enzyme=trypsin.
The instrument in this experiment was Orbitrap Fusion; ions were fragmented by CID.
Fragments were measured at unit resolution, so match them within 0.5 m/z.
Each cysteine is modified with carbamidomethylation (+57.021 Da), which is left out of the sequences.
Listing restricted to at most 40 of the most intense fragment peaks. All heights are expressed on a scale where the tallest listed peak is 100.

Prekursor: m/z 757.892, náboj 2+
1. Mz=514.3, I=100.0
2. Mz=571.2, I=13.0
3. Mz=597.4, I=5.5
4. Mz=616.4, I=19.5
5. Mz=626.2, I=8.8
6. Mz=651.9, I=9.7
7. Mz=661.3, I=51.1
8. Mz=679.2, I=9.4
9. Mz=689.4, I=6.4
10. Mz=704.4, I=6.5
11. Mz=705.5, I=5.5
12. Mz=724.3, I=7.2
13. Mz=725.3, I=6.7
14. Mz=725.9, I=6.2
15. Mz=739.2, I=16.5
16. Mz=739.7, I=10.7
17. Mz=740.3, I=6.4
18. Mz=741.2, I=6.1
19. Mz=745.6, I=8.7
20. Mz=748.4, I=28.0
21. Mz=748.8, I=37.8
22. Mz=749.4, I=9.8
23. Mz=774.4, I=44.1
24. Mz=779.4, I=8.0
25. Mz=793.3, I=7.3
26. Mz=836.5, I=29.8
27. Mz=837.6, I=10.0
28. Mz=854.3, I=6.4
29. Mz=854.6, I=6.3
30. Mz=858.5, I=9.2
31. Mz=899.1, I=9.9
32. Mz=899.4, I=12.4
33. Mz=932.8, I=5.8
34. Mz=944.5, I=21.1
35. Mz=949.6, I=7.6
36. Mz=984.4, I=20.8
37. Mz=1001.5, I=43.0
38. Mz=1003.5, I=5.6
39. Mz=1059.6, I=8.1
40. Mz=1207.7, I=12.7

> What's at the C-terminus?
Arginine [R].

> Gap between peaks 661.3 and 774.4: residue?
Observed difference: 113.1. Matching residue: leucine or isoleucine (L/I). Residue mass: 113.1.

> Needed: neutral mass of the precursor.
Mass (neutral) 1513.769 Da, computed as (m/z − 1.00728) × 2.

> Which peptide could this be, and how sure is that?
* VLENDGLLM[Oxidation]PELR: 99%

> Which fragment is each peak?
514.3 → y(4)
571.2 → b(5)
651.9 → y(11)^2
661.3 → y(5)
724.3 → b(7)-NH3
748.8 → prec-H2O^2
774.4 → y(6)
836.5 → b(8)-H2O
837.6 → b(8)-H2O iso1
854.3 → b(8)
944.5 → y(8)
984.4 → b(9)-NH3
1001.5 → b(9)
1059.6 → y(9)

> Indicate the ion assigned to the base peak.
At m/z 514.3 the ion is y(4), which denotes the last 4 residues (PELR), charge 1+.

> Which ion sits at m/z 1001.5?
The ion b(9) accounts for m/z 1001.5: the first 9 residues (VLENDGLLM), charge 1+.

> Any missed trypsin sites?
No.